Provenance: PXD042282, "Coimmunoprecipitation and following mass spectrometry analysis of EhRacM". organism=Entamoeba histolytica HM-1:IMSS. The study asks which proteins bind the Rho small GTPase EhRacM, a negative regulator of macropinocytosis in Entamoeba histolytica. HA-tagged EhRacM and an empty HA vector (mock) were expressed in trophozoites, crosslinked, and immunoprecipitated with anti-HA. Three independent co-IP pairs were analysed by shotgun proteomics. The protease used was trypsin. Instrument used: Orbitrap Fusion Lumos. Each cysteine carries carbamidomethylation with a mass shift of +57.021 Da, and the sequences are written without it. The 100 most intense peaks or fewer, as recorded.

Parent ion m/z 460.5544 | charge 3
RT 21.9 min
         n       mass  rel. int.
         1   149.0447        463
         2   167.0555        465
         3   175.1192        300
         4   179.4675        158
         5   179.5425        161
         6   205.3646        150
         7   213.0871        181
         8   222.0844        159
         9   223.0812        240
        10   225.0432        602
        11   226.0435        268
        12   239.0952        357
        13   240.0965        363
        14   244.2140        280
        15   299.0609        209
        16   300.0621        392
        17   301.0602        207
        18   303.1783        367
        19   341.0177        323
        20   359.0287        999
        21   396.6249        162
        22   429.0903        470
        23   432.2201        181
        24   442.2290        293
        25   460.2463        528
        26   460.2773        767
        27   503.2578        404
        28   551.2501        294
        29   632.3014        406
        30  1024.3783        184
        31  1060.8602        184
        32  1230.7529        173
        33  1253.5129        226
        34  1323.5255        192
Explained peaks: 175.1192 = y1, 303.1783 = y2, 432.2201 = y3, 503.2578 = y4, 632.3014 = y5
Candidate peptides: {"KLTM[+15.9949]EEEAEQR": "99%"}
PTMs: oxidation on M4; Chemical formula: C55H94N16O23S; Precursor error: +1.1 ppm; Matched intensity: 15%; Bonds covered: 5 of 10; Protein match: Sec6 protein, putative (EHI_081420, C4M5A1); Location: 19-29; Precursor neutral mass: 1378.641 Da; Order not shown by the fragments: K1-E6